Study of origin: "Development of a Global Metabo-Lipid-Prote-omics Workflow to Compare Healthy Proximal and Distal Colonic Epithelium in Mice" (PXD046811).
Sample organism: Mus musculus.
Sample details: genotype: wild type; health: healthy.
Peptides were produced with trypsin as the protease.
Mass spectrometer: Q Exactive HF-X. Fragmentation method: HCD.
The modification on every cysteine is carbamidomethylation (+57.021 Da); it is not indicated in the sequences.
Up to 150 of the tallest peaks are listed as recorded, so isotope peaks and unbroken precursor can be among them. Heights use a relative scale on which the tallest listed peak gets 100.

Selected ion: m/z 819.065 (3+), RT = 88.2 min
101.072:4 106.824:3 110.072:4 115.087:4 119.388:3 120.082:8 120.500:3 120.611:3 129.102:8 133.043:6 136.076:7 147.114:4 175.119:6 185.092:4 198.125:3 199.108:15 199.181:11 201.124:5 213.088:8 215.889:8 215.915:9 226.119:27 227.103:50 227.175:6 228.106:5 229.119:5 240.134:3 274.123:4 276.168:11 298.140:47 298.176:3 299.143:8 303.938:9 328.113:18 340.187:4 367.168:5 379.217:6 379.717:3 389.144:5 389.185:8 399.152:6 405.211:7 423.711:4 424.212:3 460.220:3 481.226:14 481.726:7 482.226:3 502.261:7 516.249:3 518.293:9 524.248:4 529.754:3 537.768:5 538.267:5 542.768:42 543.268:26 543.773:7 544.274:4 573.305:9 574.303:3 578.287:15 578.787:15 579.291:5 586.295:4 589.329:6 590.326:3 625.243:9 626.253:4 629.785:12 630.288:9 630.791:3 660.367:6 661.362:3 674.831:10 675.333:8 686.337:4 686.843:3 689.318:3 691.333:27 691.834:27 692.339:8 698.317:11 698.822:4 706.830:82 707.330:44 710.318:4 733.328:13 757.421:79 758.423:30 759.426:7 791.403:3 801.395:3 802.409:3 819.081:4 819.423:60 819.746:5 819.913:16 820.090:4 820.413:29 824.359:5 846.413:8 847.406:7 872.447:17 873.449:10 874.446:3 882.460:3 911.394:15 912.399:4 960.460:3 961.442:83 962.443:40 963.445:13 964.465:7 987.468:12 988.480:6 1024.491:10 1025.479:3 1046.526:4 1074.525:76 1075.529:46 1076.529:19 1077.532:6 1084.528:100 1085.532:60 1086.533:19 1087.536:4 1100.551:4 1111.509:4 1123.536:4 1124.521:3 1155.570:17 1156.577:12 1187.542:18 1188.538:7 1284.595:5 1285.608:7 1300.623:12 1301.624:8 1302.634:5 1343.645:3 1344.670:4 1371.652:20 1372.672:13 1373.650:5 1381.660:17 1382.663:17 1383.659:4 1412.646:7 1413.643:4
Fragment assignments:
1084.528 → y(10)
961.442 → b(8)
757.421 → y(7)
1074.525 → b(9)
1085.532 → y(10) M+1
227.103 → int PE
298.140 → int PEA
1075.529 → b(9) M+1
542.768 → y(10)^2+
962.443 → b(8) M+1
758.423 → y(7) M+1
691.834 → y(13)^2+ M+1
691.333 → y(13)^2+
543.268 → y(10)^2+ M+1
1371.652 → b(12)
1086.533 → y(10) M+2
1076.529 → b(9) M+2
328.113 → int PDD
1381.660 → y(13)
1382.663 → y(13) M+1
872.447 → y(8)
1155.570 → y(11)
578.287 → y(11)^2+
199.108 → int PE-CO
578.787 → y(11)^2+ M+1
481.226 → b(8)^2+
963.445 → b(8) M+2
733.328 → b(6)
1300.623 → b(11)
987.468 → y(9)
1156.577 → y(11) M+1
276.168 → y(2)
873.449 → y(8) M+1
518.293 → y(4)
573.305 → b(5)
625.243 → int PEAPDD
846.413 → b(7)
213.088 → int PD
692.339 → y(13)^2+ M+2
299.143 → int PEA M+1
1301.624 → b(11) M+1
405.211 → y(3)
543.773 → y(10)^2+ M+2
759.426 → y(7) M+2
481.726 → b(8)^2+ M+1
1285.608 → y(12) M+1
379.217 → y(7)^2+
589.329 → y(5)
988.480 → y(9) M+1
399.152 → int APDD
660.367 → y(6)
1077.532 → b(9) M+3
133.043 → immonium C(cam)
175.119 → y(1)
1284.595 → y(12)
537.768 → b(9)^2+
229.119 → int LD
1302.634 → b(11) M+2
579.291 → y(11)^2+ M+2
201.124 → int LD-CO
228.106 → int PE M+1
367.168 → b(6)^2+
538.267 → b(9)^2+ M+1
185.092 → int PD-CO
1383.659 → y(13) M+2
423.711 → b(7)^2+
586.295 → b(10)^2+
340.187 → int LPE
1087.536 → y(10) M+3
686.337 → b(12)^2+
544.274 → y(10)^2+ M+3
274.123 → int LC
1046.526 → a(9)
482.226 → b(8)^2+ M+2
240.134 → int PAA
574.303 → b(5) M+1
686.843 → b(12)^2+ M+1
874.446 → y(8) M+2
379.717 → y(7)^2+ M+1
516.249 → int ELCL
460.220 → b(4)
424.212 → b(7)^2+ M+1
Putative peptide: SRSELCLDLPEAPDDPAALETR, probability 99%
Modifications: only the fixed ones; Cleavages seen: 18 of 21; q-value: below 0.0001; Source protein: KN motif and ankyrin repeat domain-containing protein 2 (Kank2, Q8BX02); Residues: 246-267; Taxon: Mus musculus; Residues the ladder does not order: S1-E4